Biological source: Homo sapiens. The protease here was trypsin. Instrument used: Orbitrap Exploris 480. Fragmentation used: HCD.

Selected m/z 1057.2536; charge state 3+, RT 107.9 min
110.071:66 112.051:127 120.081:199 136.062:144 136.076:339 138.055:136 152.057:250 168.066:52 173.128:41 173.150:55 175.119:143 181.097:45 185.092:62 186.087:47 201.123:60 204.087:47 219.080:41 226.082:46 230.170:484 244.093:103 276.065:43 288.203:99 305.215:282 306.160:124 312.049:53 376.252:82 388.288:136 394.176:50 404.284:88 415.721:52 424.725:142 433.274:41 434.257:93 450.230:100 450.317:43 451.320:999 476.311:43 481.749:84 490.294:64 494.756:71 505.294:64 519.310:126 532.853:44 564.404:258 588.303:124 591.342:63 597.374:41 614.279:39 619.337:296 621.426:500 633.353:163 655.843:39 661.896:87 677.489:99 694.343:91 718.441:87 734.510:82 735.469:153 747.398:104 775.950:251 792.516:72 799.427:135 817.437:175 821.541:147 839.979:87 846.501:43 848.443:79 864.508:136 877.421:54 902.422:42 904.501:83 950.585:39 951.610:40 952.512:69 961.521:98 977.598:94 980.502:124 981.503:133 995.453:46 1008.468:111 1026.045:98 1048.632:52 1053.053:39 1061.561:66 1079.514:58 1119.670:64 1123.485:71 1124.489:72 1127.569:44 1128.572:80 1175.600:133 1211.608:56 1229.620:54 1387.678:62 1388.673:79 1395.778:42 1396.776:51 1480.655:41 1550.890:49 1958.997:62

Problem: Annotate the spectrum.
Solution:
y1: 451.320
y3: 621.426
intact tag: 305.215
y2: 564.404
b8^2: 775.950
y4: 735.469
y5: 864.508
b2: 519.310
y15-17^2: 980.502
b11^2: 961.521
b12^2: 1026.045
y6: 977.598
b1: 404.284
b6^2: 661.896
b7^2: 718.441
b9^2: 839.979
b10^2: 904.501
b11-18^2: 952.512
b13^2: 1061.561
y8: 1119.670
y15-18: 1958.997
y7: 1048.632
b8: 1550.890
b4^2: 532.853
y5-18: 846.501
b3^2: 476.311
b5^2: 597.374
b3: 951.610
b13-17^2: 1053.053

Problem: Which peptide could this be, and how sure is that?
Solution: [+304.2071]-VDK[+304.2071]IEELDQENEAALENGIK[+304.2071], probability 0.99
Further peaks fit a co-eluting peptide: [+304.2071]-ANEPTYFTVDC[+57.0215]SEAGQGDVSIGIK[+304.2071] [z=3] - b2 490.294, b3 619.337, y4 734.510, b5 817.437, y5 821.541, b7 1127.569